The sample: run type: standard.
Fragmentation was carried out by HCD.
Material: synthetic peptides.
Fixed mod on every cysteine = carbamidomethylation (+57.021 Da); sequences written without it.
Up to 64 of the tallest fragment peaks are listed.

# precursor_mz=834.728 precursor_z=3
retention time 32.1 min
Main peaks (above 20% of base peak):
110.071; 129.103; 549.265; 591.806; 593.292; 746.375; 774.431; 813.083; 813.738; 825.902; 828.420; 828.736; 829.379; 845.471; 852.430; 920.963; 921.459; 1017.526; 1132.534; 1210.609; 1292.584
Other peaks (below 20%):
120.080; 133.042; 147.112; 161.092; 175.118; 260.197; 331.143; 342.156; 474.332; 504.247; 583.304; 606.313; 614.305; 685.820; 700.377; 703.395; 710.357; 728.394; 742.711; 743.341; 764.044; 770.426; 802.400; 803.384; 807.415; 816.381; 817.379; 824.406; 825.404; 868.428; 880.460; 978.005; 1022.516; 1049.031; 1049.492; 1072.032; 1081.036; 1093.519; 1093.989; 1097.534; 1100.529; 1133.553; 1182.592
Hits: {"TSKAQGHGLCGICDGDAANDLTLK": 0.99}
Mods: only the fixed ones | Formula: C101H168N32O38S2 | Calculated monoisotopic mass: 2501.1639 Da | Backbone bonds with an ion: 13 of 23 | Precursor neutral mass: 2501.162 Da
Marked peaks:
m/z 129.103: y1-H2O
m/z 845.471: y8
m/z 1292.584: y12
m/z 1132.534: y11
m/z 1017.526: y10
m/z 828.736: parent-H2O(3+)
m/z 549.265: b11(2+)
m/z 110.071: H immonium
m/z 774.431: y7
m/z 1210.609: b12
m/z 703.395: y6
m/z 147.112: y1
m/z 133.042: C(cam) immonium
m/z 710.357: b7
m/z 880.460: b9
m/z 743.341: b14(2+)
m/z 331.143: internal GLC
m/z 685.820: b13(2+)
m/z 1097.534: b11
m/z 161.092: a2
m/z 474.332: y4
m/z 1093.519: y21(2+)
m/z 260.197: y2